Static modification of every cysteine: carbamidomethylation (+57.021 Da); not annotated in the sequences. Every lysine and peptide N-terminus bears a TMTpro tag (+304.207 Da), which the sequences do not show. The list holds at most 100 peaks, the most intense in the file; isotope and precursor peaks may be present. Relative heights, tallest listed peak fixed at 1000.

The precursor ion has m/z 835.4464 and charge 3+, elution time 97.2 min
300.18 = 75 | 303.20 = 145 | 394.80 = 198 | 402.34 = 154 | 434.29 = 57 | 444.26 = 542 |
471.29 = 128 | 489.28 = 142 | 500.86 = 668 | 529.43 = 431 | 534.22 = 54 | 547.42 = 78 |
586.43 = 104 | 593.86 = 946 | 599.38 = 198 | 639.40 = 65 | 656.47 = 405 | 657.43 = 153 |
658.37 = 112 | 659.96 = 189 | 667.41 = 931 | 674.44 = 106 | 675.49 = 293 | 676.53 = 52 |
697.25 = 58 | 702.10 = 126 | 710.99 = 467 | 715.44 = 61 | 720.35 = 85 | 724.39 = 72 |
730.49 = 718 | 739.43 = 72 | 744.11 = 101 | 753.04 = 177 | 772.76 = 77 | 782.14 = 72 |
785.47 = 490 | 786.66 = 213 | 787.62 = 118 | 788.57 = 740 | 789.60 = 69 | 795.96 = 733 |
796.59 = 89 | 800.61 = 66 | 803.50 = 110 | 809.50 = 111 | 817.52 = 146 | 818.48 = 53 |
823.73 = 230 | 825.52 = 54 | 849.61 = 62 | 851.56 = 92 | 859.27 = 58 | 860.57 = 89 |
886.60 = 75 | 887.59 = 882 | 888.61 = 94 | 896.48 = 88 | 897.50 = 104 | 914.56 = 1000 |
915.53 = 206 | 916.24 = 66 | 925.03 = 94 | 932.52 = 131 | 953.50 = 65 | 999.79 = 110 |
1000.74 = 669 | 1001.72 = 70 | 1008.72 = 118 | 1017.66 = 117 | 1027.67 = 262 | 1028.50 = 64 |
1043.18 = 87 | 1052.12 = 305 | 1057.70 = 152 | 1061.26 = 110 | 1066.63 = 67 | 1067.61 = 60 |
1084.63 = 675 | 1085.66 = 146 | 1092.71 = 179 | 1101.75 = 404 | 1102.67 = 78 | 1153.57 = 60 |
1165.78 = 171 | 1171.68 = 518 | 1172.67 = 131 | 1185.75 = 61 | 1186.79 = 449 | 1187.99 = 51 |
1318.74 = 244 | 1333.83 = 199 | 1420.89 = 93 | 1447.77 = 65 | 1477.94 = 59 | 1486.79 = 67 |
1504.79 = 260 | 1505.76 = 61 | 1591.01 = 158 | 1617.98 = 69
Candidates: unassigned
Observed mass: 2503.317 Da

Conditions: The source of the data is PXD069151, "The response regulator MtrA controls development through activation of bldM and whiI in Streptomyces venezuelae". Sample: Streptomyces venezuelae. Sample conditions: strain: NRRL B-65442; material: mycelium from agar colonies; time: 5 days; mixed channels: wild type and mtrA deletion, each on MYM agar and R2YE agar; genome: NZ_CP018074.1. Peptides were produced with trypsin as the protease. Instrument = Orbitrap Eclipse; fragmentation = CID. The fragment scans are low resolution (about ±0.5 m/z).